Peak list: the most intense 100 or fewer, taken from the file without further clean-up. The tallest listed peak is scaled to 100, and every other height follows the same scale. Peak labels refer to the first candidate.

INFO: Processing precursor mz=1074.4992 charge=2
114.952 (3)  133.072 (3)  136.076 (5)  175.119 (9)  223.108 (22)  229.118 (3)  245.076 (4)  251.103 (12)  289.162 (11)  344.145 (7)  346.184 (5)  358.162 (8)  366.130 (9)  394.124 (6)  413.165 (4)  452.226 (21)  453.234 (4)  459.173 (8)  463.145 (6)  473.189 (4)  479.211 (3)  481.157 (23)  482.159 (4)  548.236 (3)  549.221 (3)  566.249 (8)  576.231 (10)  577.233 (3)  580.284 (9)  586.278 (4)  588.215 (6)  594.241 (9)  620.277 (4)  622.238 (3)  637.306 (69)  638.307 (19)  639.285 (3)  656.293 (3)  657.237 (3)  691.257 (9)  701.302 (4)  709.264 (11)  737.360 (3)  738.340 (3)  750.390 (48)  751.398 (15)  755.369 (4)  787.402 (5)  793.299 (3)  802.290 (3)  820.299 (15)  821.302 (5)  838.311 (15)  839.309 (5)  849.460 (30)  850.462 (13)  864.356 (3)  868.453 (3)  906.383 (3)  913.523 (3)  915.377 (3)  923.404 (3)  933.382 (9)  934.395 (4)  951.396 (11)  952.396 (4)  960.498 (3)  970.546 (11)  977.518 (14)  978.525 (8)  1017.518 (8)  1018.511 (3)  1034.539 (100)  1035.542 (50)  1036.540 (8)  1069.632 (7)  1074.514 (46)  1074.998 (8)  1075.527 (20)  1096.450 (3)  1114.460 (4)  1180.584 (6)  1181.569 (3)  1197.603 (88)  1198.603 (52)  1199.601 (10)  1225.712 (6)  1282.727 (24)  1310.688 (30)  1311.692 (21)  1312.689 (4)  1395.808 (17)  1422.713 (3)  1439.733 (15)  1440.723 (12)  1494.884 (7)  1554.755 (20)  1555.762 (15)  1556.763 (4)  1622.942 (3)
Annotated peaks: [(136.076, "immonium Y"), (175.119, "y(1)"), (223.108, "a(2)"), (229.118, "DL internal"), (245.076, "DE internal"), (251.103, "b(2)"), (289.162, "y(2)"), (344.145, "DDL internal"), (358.162, "LDE internal"), (366.130, "b(3)"), (394.124, "YDD internal"), (452.226, "y(3)"), (453.234, "y(3) iso1"), (459.173, "DDLD internal"), (463.145, "b(4)-18"), (473.189, "DLDE internal"), (481.157, "b(4)"), (482.159, "b(4) iso1"), (566.249, "a(5)"), (576.231, "b(5)-18"), (577.233, "b(5)-18 iso1"), (580.284, "y(4)"), (594.241, "b(5)"), (620.277, "y(5)-17"), (637.306, "y(5)"), (638.307, "y(5) iso1"), (691.257, "b(6)-18"), (709.264, "b(6)"), (750.390, "y(6)"), (751.398, "y(6) iso1"), (820.299, "b(7)-18"), (821.302, "b(7)-18 iso1"), (838.311, "b(7)"), (839.309, "b(7) iso1"), (849.460, "y(7)"), (850.462, "y(7) iso1"), (923.404, "a(8)"), (933.382, "b(8)-18"), (951.396, "b(8)"), (952.396, "b(8) iso1"), (960.498, "y(8)-17"), (977.518, "y(8)"), (978.525, "y(8) iso1"), (1017.518, "y(9)-17"), (1034.539, "y(9)"), (1035.542, "y(9) iso1"), (1036.540, "y(9) iso2"), (1096.450, "b(9)-18"), (1114.460, "b(9)"), (1180.584, "y(10)-17"), (1197.603, "y(10)"), (1198.603, "y(10) iso1"), (1199.601, "y(10) iso2"), (1310.688, "y(11)"), (1311.692, "y(11) iso1"), (1312.689, "y(11) iso2"), (1422.713, "y(12)-17"), (1439.733, "y(12)"), (1554.755, "y(13)"), (1555.762, "y(13) iso1"), (1556.763, "y(13) iso2")]
Sequence: SYDDLDELYGQVLGQYNR - 0.99
Formula: C94H138N24O34
Calculated mass: 2146.9807 Da
Intensity explained: 79%
Bond coverage: 16 of 17
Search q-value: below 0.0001
Source protein: Zinc-dependent metalloprotease (Celly_0681, F0RBB3)
Residues: 601-618
Species: Cellulophaga lytica
Neutral mass: 2146.984 Da
Residues the ladder does not order: S1-Y2

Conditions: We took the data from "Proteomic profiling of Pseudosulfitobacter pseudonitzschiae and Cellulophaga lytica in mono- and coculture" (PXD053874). The study covers Cellulophaga lytica and Pseudosulfitobacter pseudonitzschiae. Sample details: material: cells from agar colonies; medium: RMAR agar (1.2% agar). Protease: trypsin. For these measurements the instrument was Orbitrap Exploris 480 and fragmentation was done by HCD.